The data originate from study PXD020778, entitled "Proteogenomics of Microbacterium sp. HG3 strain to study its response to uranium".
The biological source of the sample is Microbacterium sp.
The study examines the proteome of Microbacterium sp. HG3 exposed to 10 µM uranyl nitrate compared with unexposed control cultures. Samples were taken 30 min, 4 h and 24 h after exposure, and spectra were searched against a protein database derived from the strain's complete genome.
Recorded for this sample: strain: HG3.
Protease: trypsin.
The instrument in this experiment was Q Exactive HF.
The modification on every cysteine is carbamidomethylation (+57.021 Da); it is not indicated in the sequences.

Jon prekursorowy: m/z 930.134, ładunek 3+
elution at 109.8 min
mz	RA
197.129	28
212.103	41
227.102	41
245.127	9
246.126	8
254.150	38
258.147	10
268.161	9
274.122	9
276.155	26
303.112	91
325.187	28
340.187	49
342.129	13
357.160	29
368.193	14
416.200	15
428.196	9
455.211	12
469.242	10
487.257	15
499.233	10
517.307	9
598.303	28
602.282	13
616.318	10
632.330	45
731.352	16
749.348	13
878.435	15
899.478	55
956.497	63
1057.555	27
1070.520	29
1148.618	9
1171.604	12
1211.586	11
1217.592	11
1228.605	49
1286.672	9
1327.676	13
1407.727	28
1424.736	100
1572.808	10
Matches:
1. AACLTVDPELFFPVGNTGPAVDQIEK (99%)
PTMs: only the fixed ones | Formula: C125H194N30O40S | Calculated mass: 2787.3789 Da | Cleavages seen: 16 of 25 | Neutral mass: 2787.380 Da
Marked peaks: 197.129 -> int PV, 227.102 -> int PE, 245.127 -> int FP, 246.126 -> int CL-CO, 254.150 -> int PVG, 258.147 -> y2-H2O, 274.122 -> int CL, 276.155 -> y2, 303.112 -> b3, 325.187 -> int GPAV, 340.187 -> int PEL, 342.129 -> int DPE, 368.193 -> int PVGN, 416.200 -> b4, 469.242 -> int PVGNT, 487.257 -> int PELF, 499.233 -> b5-H2O, 517.307 -> y4, 598.303 -> b6-H2O, 616.318 -> b6, 632.330 -> y5, 731.352 -> b7, 899.478 -> y8, 956.497 -> y9, 1057.555 -> y10, 1070.520 -> b10, 1171.604 -> y11, 1211.586 -> y12-NH3, 1217.592 -> b11, 1228.605 -> y12, 1327.676 -> y13, 1407.727 -> y14-NH3, 1424.736 -> y14